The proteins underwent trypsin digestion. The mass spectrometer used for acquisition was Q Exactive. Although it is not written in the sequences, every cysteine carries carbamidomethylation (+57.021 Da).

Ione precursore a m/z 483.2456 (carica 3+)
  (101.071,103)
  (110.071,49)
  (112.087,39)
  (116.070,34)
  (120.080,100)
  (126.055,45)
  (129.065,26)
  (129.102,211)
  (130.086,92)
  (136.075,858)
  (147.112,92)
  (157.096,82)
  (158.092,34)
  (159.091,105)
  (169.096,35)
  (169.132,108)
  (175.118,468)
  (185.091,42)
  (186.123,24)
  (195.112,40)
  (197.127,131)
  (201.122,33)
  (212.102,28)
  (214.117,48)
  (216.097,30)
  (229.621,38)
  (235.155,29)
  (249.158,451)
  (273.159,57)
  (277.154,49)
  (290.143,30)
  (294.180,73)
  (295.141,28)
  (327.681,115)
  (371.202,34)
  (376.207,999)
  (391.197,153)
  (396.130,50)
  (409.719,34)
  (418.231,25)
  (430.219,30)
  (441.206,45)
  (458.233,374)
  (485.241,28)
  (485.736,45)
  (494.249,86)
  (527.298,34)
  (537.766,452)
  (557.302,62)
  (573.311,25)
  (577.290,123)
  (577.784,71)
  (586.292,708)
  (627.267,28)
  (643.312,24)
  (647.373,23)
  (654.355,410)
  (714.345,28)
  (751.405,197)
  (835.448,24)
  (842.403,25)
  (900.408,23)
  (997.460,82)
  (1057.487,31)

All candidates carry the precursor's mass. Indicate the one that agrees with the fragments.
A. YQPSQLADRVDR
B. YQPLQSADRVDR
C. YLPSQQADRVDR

Final answer: C, YLPSQQADRVDR.

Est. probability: 99%
Annotation:
  175.118 y1
  290.143 y2
  195.112 y3++
  273.159 y4++
  430.219 y7++
  494.249 y8++
  537.766 y9++
  586.292 y10++
  391.197 y10+++
  277.154 b2
  158.092 y1-NH3
  371.202 y3-H2O
  527.298 y4-H2O
  643.312 y5-NH3
  714.345 y6-NH3
  842.403 y7-NH3
  485.241 y8-H2O++
  485.736 y8-NH3++
  1057.487 y9-NH3
  577.290 y10-H2O++
  577.784 y10-NH3++
  249.158 a2
  157.096 internal-PS-CO
  185.091 internal-PS
  216.097 internal-SQ
  441.206 internal-PSQQ
  627.267 internal-PSQQAD
  101.071 Q immonium
  112.087 R-NH3 immonium
  136.075 Y immonium